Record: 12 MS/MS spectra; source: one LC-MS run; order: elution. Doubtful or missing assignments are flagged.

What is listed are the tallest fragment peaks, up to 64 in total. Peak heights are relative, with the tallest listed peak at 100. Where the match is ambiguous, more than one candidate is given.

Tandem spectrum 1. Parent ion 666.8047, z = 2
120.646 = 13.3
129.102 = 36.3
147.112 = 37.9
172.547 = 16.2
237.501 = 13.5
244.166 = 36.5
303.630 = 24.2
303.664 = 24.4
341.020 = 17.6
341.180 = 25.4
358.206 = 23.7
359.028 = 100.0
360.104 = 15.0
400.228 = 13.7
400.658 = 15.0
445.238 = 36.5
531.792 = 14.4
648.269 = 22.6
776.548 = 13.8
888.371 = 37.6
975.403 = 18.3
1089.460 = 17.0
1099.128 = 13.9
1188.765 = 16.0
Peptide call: KRN[+0.9840]EDEDSPNK
Assignment confidence: moderate, 75%
Next best: none
Observed mass: 1331.595 Da
Marked peaks: y1-H2O = 129.102, y1 = 147.112, y3-NH3 = 341.180, y3 = 358.206, N[+0.9840]ED internal = 360.104, b3 = 400.228, y4 = 445.238, b7 = 888.371, b8 = 975.403

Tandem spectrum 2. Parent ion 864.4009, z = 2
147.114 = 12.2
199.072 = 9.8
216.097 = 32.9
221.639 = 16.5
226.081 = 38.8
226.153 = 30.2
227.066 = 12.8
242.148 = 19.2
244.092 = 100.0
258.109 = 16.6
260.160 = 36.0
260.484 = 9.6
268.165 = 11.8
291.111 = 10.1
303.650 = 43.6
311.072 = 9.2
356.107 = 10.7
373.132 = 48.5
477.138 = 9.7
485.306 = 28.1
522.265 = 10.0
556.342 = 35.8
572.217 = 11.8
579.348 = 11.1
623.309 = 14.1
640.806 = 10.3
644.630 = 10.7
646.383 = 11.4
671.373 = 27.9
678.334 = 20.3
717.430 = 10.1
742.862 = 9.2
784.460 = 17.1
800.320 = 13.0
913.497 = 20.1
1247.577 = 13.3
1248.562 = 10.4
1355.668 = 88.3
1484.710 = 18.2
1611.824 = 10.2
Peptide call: NEEPSEEEIDAPKP[+15.9949]K
Assignment confidence: moderate, 75%
Next best: none
Observed mass: 1726.787 Da
Marked peaks: y1 = 147.114, a2 = 216.097, b2-H2O = 226.081, PK internal = 226.153, b2-NH3 = 227.066, y2-H2O = 242.148, b2 = 244.092, y2 = 260.160, b3-NH3 = 356.107, b3 = 373.132, y4 = 485.306, y5 = 556.342, PSEEE internal = 572.217, y6 = 671.373, y12++ = 678.334, y13++ = 742.862, y7 = 784.460, y8 = 913.497, y12 = 1355.668, y13 = 1484.710

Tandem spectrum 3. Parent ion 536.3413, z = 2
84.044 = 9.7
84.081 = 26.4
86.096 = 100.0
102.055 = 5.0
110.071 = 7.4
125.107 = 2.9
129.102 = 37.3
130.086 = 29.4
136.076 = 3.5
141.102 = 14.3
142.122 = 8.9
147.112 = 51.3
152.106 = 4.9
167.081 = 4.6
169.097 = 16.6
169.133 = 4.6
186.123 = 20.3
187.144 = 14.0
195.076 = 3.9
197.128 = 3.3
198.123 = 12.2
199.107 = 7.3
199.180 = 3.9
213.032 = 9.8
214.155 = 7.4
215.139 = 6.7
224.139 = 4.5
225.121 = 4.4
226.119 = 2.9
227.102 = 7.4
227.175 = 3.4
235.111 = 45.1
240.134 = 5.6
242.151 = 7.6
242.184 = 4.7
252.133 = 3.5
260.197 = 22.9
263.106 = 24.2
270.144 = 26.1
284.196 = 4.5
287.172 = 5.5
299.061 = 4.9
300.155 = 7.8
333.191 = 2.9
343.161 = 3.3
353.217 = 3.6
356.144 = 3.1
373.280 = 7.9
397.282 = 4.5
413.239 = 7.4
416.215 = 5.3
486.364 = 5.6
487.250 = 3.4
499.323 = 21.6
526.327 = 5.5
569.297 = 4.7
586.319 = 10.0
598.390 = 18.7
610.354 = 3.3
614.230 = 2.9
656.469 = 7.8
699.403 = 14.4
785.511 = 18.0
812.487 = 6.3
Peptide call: TK[+57.0215]EAVLLLK
Assignment confidence: moderate, 75%
Next best: none
Observed mass: 1070.668 Da
Marked peaks: Imm-E-H2O = 84.044, Imm-K-NH3 = 84.081, Imm-L/I = 86.096, Imm-E = 102.055, y1-H2O = 129.102, y1-NH3 = 130.086, y1 = 147.112, LL-CO internal = 199.180, LL internal = 227.175, y2-H2O = 242.184, y2 = 260.197, b2-NH3 = 270.144, AVL internal = 284.196, b2 = 287.172, EAV internal = 300.155, y3 = 373.280, AVLL internal = 397.282, EAVL internal = 413.239, b3 = 416.215, y4 = 486.364, b4 = 487.250, b5-NH3 = 569.297, b5 = 586.319, y6 = 656.469, b6 = 699.403, y7 = 785.511, b7 = 812.487

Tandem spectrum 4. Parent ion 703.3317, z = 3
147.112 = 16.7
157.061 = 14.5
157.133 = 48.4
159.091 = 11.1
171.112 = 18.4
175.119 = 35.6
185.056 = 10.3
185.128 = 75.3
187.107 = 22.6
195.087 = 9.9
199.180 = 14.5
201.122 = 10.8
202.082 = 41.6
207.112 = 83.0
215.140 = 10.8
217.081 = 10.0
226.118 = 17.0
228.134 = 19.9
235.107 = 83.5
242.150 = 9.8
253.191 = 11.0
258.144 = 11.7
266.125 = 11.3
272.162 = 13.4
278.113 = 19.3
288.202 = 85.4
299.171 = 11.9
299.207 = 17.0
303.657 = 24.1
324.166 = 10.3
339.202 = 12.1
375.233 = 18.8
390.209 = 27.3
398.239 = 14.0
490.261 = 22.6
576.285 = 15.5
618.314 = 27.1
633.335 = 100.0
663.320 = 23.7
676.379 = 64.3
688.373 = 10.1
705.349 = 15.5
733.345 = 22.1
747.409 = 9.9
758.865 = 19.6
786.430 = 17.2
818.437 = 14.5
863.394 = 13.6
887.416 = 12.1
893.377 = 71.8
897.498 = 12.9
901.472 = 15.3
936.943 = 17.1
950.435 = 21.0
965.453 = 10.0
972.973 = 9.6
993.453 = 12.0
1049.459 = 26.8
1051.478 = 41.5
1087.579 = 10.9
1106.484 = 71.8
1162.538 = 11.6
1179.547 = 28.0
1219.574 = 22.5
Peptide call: SNYNLPMHK[+58.0055]M[+15.9949]INTDLSR
Assignment confidence: very weak, 35%
Next best: none
Observed mass: 2106.973 Da
Marked peaks: y1 = 175.119, b2-NH3 = 185.056, b2 = 202.082, y3 = 375.233, y4 = 490.261, y9++ = 576.285, y6 = 705.349, y12++ = 758.865, y7 = 818.437, y8-CH4SO = 901.472, y9-CH4SO = 1087.579

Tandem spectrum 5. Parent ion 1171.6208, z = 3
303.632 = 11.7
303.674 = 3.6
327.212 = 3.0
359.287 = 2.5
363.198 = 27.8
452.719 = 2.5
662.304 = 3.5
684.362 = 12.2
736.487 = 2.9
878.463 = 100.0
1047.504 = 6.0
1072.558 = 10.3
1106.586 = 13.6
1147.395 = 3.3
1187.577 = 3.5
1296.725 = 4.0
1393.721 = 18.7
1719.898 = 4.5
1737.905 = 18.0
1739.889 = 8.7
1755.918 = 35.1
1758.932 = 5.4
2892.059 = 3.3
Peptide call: not identified
Observed mass: 3511.841 Da

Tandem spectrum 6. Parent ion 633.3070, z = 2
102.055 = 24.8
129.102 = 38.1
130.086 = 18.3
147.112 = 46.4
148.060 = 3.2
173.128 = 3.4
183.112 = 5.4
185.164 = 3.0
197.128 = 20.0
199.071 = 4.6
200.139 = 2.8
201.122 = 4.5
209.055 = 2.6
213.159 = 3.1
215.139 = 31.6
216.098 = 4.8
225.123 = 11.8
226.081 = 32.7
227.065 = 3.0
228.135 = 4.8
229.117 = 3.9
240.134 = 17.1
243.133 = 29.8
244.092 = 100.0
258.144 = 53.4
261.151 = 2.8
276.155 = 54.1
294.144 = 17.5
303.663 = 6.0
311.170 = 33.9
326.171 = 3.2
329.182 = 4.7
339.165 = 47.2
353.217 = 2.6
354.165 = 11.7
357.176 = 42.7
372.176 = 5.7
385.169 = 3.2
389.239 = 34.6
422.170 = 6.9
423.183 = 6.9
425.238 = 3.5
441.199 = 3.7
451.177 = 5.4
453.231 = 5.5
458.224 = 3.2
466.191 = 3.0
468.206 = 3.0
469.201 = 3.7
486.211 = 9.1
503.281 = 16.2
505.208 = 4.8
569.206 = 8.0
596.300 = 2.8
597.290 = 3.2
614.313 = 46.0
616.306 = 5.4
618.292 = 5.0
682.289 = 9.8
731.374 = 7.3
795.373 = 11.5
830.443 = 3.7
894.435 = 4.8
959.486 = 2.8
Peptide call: ELEVLLM[+15.9949]C[+57.0215]N[+0.9840]K
Assignment confidence: very strong, 99%
Next best: none
Modifications: oxidation on M7, carbamidomethylation on C8 and deamidation on N9 | Formula: C53H92N12O19S2 | Intensity explained: 31% | Bonds covered: 7 of 9 | Observed mass: 1264.599 Da | Order not shown by the fragments: E1-L2, C8-N9
Marked peaks: a1 = 102.055, y1-H2O = 129.102, y1-NH3 = 130.086, y1 = 147.112, a2 = 215.139, b2-H2O = 225.123, b2 = 243.133, b3-H2O = 354.165, b3 = 372.176, y3 = 422.170, b4-H2O = 453.231, y4-CH4SO = 505.208, y4 = 569.206, y5-CH4SO = 618.292, y5 = 682.289, y6-CH4SO = 731.374, y6 = 795.373, y7-CH4SO = 830.443, y7 = 894.435, y8-CH4SO = 959.486

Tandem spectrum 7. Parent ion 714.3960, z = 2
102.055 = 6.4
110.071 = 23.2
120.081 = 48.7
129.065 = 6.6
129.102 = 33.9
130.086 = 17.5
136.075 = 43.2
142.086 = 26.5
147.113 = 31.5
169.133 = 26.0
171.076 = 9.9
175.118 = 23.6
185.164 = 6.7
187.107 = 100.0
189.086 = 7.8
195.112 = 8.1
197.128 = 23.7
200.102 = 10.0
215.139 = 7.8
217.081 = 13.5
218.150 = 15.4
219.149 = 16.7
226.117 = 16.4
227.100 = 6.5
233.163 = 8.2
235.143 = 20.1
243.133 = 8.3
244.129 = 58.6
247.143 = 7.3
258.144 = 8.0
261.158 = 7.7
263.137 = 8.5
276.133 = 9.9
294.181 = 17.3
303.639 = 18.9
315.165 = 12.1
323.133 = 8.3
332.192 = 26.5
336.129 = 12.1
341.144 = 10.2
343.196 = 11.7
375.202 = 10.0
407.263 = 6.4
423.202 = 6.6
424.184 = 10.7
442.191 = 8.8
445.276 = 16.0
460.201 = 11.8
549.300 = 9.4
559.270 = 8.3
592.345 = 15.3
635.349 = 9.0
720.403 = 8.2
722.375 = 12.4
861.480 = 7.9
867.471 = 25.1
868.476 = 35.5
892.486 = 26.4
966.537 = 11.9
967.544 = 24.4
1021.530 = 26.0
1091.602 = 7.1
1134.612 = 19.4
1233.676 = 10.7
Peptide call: PPVIEGLSPTVYR
Assignment confidence: very strong, 99%
Next best: none
Modifications: none | Formula: C66H106N16O19 | Intensity explained: 19% | Bonds covered: 7 of 12 | Observed mass: 1426.777 Da | Order not shown by the fragments: G6-L7, P9-Y12
Marked peaks: Imm-E = 102.055, Imm-Y = 136.075, y1 = 175.118, b2 = 195.112, b3 = 294.181, b4 = 407.263, y5 = 635.349, y6 = 722.375, y8 = 892.486, y9 = 1021.530, y10 = 1134.612, y11 = 1233.676

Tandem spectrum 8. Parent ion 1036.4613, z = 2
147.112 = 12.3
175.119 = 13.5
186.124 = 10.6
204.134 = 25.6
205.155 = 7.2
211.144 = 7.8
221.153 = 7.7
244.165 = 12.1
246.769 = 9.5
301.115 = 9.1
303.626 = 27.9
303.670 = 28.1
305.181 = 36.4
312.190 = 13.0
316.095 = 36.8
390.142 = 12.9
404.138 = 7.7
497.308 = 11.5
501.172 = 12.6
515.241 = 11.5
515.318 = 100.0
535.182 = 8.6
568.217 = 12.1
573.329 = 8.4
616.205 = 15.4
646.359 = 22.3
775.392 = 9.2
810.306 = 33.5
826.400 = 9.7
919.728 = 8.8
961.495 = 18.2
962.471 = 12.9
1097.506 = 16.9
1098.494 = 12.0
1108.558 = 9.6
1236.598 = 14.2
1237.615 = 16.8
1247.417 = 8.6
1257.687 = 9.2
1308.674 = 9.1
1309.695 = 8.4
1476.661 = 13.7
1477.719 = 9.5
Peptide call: EGM[+15.9949]GQDEAQFSVEMPLTGK picked at isotope +2
Assignment confidence: strong, 85%
Next best: none
Modifications: oxidation on M3 | Formula: C86H136N22O33S2 | Intensity explained: 52% | Bonds covered: 8 of 18 | Observed mass: 2070.908 Da (M+2 peak) | Order not shown by the fragments: E1-Q9, S11-V12, P15-L16
Marked peaks: y1 = 147.112, y2-H2O = 186.124, y2 = 204.134, PL internal = 211.144, GQD internal = 301.115, y3 = 305.181, PLT internal = 312.190, b3-H2O = 316.095, GM[+15.9949]GQ internal = 390.142, y5-H2O = 497.308, b5-H2O = 501.172, y5 = 515.318, b6-H2O = 616.205, y6 = 646.359, y7 = 775.392, y9 = 961.495, y10 = 1108.558

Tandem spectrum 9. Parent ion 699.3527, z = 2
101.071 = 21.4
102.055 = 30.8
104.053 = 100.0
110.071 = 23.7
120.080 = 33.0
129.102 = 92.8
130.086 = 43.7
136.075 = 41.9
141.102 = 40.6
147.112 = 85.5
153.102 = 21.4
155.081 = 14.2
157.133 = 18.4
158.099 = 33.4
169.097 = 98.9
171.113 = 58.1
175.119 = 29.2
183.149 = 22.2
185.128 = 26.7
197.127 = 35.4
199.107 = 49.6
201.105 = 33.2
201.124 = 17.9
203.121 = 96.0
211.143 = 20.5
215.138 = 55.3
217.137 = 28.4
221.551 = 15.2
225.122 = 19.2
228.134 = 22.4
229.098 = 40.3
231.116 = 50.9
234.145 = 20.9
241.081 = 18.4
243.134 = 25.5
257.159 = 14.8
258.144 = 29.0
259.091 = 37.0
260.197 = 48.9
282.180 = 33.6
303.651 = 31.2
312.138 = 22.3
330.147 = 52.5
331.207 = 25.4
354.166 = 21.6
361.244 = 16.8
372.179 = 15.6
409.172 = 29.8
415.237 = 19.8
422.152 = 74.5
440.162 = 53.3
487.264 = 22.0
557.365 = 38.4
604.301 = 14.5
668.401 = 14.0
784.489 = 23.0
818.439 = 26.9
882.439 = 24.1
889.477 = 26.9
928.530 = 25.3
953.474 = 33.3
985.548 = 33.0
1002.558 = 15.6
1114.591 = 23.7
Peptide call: TPMIAGGLFVM[+15.9949]DK picked at isotope +2
Assignment confidence: very strong, 99%
Next best: none
Modifications: oxidation on M11 | Formula: C62H102N14O18S2 | Intensity explained: 32% | Bonds covered: 6 of 12 | Observed mass: 1396.691 Da (M+2 peak) | Order not shown by the fragments: T1-P2, G6-V10, M11-D12
Marked peaks: Imm-M = 104.053, Imm-F = 120.080, y1-H2O = 129.102, y1-NH3 = 130.086, y1 = 147.112, a2 = 171.113, b2 = 199.107, GGL internal = 228.134, b3-H2O = 312.138, b3 = 330.147, y3 = 409.172, y8-CH4SO = 818.439, y8 = 882.439, y9-CH4SO = 889.477, y9 = 953.474, y10-CH4SO = 1002.558

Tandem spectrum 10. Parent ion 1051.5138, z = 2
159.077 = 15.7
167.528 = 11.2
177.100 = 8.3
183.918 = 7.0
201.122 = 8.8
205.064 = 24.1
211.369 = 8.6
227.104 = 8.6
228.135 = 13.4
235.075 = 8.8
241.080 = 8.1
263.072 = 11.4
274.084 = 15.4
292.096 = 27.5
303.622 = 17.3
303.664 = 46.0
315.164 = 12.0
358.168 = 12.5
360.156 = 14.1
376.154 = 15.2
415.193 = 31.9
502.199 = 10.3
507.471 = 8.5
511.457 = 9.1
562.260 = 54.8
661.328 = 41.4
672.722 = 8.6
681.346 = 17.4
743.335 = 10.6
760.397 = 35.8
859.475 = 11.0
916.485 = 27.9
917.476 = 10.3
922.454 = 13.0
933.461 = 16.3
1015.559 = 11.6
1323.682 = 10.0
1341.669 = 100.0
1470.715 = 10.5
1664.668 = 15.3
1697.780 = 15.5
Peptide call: GM[+15.9949]SLNLEPDNVGVVVFGND[-18.0106]K
Assignment confidence: strong, 90%
Next best: none
Modifications: oxidation on M2 and dehydration on D19 | Formula: C91H144N24O31S | Intensity explained: 62% | Bonds covered: 12 of 19 | Observed mass: 2101.013 Da | Order not shown by the fragments: G1-M2, L4-L6, P8-N10, N18-K20
Marked peaks: SL internal = 201.122, b2 = 205.064, y2-NH3 = 227.104, LN internal = 228.135, M[+15.9949]S internal = 235.075, b3-H2O = 274.084, b3 = 292.096, SLN internal = 315.164, y3 = 358.168, y4 = 415.193, b5-NH3 = 502.199, y5 = 562.260, y6 = 661.328, b7-H2O = 743.335, y7 = 760.397, y8 = 859.475, y9 = 916.485, y10 = 1015.559, y13 = 1341.669, y14 = 1470.715

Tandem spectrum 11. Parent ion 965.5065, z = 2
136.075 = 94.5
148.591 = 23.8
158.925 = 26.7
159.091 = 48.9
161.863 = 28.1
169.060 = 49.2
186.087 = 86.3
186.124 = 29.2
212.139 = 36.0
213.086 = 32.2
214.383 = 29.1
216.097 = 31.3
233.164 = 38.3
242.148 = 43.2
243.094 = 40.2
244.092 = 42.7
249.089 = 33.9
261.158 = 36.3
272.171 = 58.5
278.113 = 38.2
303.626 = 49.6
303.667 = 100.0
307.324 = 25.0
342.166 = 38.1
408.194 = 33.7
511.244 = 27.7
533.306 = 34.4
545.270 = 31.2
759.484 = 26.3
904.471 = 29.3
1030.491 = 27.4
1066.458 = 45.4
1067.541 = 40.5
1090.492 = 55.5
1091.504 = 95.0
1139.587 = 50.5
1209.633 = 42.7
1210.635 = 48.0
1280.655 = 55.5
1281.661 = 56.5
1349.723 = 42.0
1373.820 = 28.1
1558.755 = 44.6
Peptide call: FIM[+15.9949]TASSDTTVLIWSLK picked at isotope +1
Assignment confidence: moderate, 75%
Next best: none
Observed mass: 1928.998 Da (M+1 peak)
Marked peaks: Imm-W = 159.091, a2 = 233.164, b2 = 261.158, b3 = 408.194, y4 = 533.306, y6 = 759.484, y12 = 1349.723

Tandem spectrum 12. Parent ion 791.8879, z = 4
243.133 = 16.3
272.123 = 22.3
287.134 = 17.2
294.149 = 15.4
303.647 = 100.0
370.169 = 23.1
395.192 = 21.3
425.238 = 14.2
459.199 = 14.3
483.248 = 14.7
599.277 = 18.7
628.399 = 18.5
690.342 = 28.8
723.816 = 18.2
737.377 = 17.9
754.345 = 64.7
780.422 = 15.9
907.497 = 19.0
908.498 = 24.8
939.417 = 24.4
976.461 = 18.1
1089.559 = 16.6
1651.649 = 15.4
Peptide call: SNPAIQAAIDLTAGAAGGTAC[+57.0215]VLTGQPFDTM[+15.9949]K picked at isotope +1
Assignment confidence: weak, 55%
Next best: none
Observed mass: 3163.522 Da (M+1 peak)
Marked peaks: TGQ internal = 287.134, y2 = 294.149, b4 = 370.169, y3 = 395.192, b5 = 483.248, y6-CH4SO = 690.342, y6 = 754.345, y8 = 939.417, y20-NH3++ = 976.461

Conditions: Organisms in this study: Caenorhabditis elegans and Homo sapiens. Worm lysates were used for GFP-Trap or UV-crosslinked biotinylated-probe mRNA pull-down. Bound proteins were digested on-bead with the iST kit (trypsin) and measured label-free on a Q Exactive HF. Proteins were proteolysed with trypsin. Mass spectrometer Q Exactive HF, fragmentation HCD.